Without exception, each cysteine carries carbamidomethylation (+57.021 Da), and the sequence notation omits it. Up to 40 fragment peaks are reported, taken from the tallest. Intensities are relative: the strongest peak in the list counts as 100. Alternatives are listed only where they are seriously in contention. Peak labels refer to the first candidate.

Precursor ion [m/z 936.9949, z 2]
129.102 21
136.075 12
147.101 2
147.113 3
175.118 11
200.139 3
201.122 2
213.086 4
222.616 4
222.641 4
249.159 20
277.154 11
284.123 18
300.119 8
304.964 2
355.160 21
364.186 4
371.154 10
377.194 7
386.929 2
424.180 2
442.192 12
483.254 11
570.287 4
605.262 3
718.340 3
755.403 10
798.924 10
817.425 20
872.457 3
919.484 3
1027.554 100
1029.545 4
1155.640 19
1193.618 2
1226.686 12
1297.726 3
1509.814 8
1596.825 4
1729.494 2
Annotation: y9 = 1027.554; PDAA internal = 355.160; a2 = 249.159; y7 = 817.425; y10 = 1155.640; PDA internal = 284.123; Imm-Y = 136.075; y11 = 1226.686; b2 = 277.154; y1 = 175.118; PDAAK internal = 483.254; SPDA internal = 371.154; y15²⁺ = 798.924; y14²⁺ = 755.403; SPD internal = 300.119; y14 = 1509.814; y3 = 377.194; b3 = 364.186; PD internal = 213.086; y15 = 1596.825; AK internal = 200.139; y12 = 1297.726; b7 = 718.340; IS internal = 201.122
Best match: YISPDAAKPIPITEAMR
How sure: 99%
PTMs: none | Molecular formula: C84H137N21O25S | Calculated monoisotopic mass: 1871.9815 Da | Precursor error: -3.3 ppm | Bond coverage: 9 of 16 | Protein match: A-kinase anchor protein 10, mitochondrial (Akap10, O88845) | Neutral mass: 1871.975 Da

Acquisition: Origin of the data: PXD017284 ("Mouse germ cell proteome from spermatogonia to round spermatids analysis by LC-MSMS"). Species sampled: Mus musculus. Sample details: material: male germ cells; fraction: fraction 4. The proteins underwent trypsin digestion. Instrument used: Q Exactive HF. Fragmentation used: HCD.